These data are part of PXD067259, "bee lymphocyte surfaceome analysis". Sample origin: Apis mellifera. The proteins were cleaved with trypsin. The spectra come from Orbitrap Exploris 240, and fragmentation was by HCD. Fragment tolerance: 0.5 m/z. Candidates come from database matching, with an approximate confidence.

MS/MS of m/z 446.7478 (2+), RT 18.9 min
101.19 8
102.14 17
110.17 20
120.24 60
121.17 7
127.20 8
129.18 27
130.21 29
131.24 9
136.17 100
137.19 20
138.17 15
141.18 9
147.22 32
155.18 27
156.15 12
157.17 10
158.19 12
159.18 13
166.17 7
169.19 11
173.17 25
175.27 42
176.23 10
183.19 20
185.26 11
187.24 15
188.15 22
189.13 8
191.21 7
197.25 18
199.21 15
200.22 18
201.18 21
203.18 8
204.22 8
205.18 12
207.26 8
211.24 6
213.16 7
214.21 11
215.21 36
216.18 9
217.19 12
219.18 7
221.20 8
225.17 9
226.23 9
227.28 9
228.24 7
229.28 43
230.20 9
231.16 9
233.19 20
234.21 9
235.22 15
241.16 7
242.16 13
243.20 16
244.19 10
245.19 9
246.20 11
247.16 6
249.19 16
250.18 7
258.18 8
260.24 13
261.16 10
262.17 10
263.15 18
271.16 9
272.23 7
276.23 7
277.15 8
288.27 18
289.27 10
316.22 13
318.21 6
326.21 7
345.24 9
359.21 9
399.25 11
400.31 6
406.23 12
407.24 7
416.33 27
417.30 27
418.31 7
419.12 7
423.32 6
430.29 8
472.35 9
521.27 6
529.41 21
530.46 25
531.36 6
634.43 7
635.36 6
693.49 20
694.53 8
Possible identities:
#1 EAYLQLR (0.95)
Monoisotopic mass: 891.4814 Da | Precursor error: -0.4 ppm | Backbone bonds with an ion: 5 of 6 | Source protein: NADH dehydrogenase [ubiquinone] 1 beta subcomplex subunit 11, mitochondrial (LOC724719, A0A7M7GXU4) | Position in protein: 104-110 | Species: Apis mellifera | Observed mass: 891.481 Da | Order not shown by the fragments: E1-A2
Fragment annotation: 102.14 a1, 136.17 Imm-Y, 158.19 y1-NH3, 173.17 a2, 175.27 y1, 183.19 b2-H2O, 201.18 b2, 288.27 y2, 399.25 y3-NH3, 416.33 y3, 529.41 y4